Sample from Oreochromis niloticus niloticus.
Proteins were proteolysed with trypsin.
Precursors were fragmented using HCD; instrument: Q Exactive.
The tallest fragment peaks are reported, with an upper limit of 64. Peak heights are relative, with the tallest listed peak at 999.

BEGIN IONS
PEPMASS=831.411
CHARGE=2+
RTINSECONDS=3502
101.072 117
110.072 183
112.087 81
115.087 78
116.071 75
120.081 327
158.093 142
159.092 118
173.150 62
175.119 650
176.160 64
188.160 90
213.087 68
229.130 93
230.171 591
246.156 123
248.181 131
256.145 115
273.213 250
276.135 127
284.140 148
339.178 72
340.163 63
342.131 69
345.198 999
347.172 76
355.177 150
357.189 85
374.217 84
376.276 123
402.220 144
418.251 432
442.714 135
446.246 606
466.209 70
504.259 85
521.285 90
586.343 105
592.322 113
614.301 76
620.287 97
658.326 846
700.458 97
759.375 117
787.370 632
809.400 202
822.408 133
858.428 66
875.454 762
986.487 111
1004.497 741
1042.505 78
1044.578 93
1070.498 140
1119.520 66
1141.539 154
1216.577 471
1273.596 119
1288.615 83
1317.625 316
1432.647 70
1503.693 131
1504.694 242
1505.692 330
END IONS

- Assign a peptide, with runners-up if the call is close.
  [+229.1629]-DTPDEPWAFQAR (prob. 99%)

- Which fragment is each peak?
  - immonium Q, 101.072
- immonium R-NH3, 112.087
- immonium F, 120.081
- y1-NH3, 158.093
- immonium W, 159.092
- y1, 175.119
- internal PD, 213.087
- y2-NH3, 229.130
- cleaved tag, 230.171
- y2, 246.156
- internal PW-CO, 256.145
- internal FQ, 276.135
- internal PW, 284.140
- internal PDE, 342.131
- b1, 345.198
- internal AFQ, 347.172
- internal PWA, 355.177
- y3-NH3, 357.189
- y3, 374.217
- a2, 418.251
- b2, 446.246
- y4-NH3, 504.259
- y4, 521.285
- y5, 592.322
- b4, 658.326
- a5, 759.375
- b5, 787.370
- precursor-H2O²⁺, 822.408
- y7-NH3, 858.428
- y7, 875.454
- y8-H2O, 986.487
- y8, 1004.497
- a7, 1042.505
- b7, 1070.498
- y9, 1119.520
- b8, 1141.539
- y10, 1216.577
- b9, 1288.615
- y11, 1317.625

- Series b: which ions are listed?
  b1, b2, b4, b5, b7, b8 and b9.

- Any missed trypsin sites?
  Missed sites: 0.